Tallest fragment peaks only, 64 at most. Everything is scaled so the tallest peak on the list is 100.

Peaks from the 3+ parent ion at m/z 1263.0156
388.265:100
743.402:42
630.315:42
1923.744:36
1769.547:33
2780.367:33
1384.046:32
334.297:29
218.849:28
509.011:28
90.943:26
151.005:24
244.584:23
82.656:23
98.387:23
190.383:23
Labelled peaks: 388.265 = y2 +PK[+144.1021], 630.315 = b5, 743.402 = b6 +L
Match: [+144.1021]-GGEELLPPESTPIPANLSQNLEAAAATQVAVSVPK[+144.1021]
Certainty: 60%
Next best: n/a

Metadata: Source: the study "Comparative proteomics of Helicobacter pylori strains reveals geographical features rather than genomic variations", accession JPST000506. Recorded for this sample: organism: Helicobacter pylori. The proteins had been digested by trypsin.